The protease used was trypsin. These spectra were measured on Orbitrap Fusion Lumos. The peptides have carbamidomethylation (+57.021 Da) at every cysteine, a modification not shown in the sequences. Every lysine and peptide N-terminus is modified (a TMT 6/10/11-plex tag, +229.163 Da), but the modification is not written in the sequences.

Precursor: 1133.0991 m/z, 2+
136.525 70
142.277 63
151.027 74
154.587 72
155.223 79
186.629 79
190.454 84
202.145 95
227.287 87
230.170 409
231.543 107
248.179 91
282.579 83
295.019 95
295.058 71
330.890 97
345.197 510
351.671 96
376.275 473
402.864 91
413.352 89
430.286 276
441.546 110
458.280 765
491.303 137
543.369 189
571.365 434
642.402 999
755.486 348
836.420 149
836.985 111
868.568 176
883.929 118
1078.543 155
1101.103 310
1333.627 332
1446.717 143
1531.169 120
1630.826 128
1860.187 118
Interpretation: DIIAILGM[Oxidation]DELSEEDK
Probability correct: 99%
Modifications: oxidation on M8
Theoretical neutral mass: 2264.1863 Da
Precursor mass error: -1.2 ppm
Intensity explained: 74%
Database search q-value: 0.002
Protein: ATP synthase F(1) complex catalytic subunit beta, mitochondrial (Atp5f1b, P56480)
Protein positions: 436-451
Protein's organism: Mus musculus
Precursor neutral mass: 2264.184 Da
What each peak is: 230.170 is cleaved tag | 345.197 is b1 | 376.275 is y1 | 430.286 is a2 | 458.280 is b2 | 491.303 is y2 | 543.369 is a3 | 571.365 is b3 | 642.402 is b4 | 755.486 is b5 | 836.420 is y5 | 868.568 is b6 | 1078.543 is y7 | 1101.103 is precursor-CH4SO²⁺ | 1333.627 is y10-CH4SO | 1446.717 is y11-CH4SO | 1630.826 is y13-CH4SO